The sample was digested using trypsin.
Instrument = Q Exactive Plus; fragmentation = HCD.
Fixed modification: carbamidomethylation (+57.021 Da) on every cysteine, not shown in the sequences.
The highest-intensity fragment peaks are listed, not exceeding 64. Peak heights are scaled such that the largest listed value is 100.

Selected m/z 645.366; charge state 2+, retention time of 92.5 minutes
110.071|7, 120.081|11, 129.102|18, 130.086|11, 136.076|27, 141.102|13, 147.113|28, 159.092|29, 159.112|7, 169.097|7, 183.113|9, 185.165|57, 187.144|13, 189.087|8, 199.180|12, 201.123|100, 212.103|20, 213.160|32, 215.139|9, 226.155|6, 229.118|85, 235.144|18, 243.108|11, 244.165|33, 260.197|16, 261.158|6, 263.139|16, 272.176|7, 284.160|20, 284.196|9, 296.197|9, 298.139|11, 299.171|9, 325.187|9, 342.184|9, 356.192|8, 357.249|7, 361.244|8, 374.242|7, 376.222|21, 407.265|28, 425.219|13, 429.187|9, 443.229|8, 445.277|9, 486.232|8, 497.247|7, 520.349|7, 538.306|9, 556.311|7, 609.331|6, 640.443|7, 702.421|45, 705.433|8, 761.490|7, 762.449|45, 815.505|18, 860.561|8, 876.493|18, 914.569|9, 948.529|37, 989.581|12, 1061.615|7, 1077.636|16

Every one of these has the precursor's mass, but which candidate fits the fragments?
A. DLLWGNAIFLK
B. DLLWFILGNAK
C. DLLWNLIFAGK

It's A: DLLWGNAIFLK. Matched b and y ions stand at 10 for A, 5 for B and 5 for C.

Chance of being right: 0.99
Peak identities:
Imm-F	120.08
y1-H2O	129.10
y1-NH3	130.09
y1	147.11
Imm-W	159.09
a2	201.12
b2	229.12
int GNA	243.11
y2	260.20
y5²⁺	296.20
int NAI	299.17
int GNAI	356.19
int IFL	374.24
y3	407.27
int WGNA	429.19
y4	520.35
y6	705.43
y7	762.45
y8	948.53
y9	1061.62